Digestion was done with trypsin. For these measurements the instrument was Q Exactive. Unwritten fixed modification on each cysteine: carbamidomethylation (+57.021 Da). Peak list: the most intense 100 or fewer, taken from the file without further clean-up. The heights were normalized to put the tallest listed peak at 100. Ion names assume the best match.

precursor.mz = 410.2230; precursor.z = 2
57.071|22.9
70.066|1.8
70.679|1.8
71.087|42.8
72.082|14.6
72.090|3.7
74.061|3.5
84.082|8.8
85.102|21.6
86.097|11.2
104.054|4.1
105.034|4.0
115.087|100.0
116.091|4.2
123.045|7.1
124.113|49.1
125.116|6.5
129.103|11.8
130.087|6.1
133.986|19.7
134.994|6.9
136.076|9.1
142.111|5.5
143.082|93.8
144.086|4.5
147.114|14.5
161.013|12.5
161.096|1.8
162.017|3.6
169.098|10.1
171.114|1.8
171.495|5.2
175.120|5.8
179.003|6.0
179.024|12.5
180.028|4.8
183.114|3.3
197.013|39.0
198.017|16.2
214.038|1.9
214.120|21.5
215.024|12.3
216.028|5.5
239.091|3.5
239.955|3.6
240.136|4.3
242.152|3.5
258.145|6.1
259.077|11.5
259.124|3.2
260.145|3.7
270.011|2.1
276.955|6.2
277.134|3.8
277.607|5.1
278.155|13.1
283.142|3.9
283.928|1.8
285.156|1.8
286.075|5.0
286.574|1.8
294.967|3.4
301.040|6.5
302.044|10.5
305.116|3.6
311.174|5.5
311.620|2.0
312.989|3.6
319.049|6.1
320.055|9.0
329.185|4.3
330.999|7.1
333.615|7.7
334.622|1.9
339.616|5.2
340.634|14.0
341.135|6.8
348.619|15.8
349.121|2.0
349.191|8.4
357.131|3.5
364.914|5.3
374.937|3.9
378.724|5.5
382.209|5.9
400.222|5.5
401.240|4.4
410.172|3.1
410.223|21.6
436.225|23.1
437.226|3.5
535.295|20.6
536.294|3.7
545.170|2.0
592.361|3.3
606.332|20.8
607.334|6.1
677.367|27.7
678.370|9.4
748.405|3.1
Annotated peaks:
- 147.114: y1 +K
- 278.155: y2 +M
- 349.191: y3 +A
- 436.225: y4 +S
- 535.295: y5 +V
- 606.332: y6 +A
- 677.367: y7 +A
- 748.405: y8 +A
- 143.082: b2 +AA
- 214.120: b3 +A
- 285.156: b4 +A
- 129.103: y1-18
- 130.087: y1-17
- 260.145: y2-18
- 115.087: a2
- 410.223: parent^2+
- 240.136: internal AVS-18
- 242.152: internal AAV
- 258.145: internal AVS
- 329.185: internal AAVS
- 72.082: imm V
- 84.082: imm K-17
- 104.054: imm M
- 116.091: a2 iso1
- 144.086: b2 iso1
- 437.226: y4 iso1
- 536.294: y5 iso1
- 607.334: y6 iso1
- 678.370: y7 iso1
Best hit: AAAAVSAMK (confidence 99%)
Mods: none | Calculated monoisotopic mass: 818.4320 Da | Precursor error: -0.7 ppm | Intensity explained: 45% | Order not shown by the fragments: none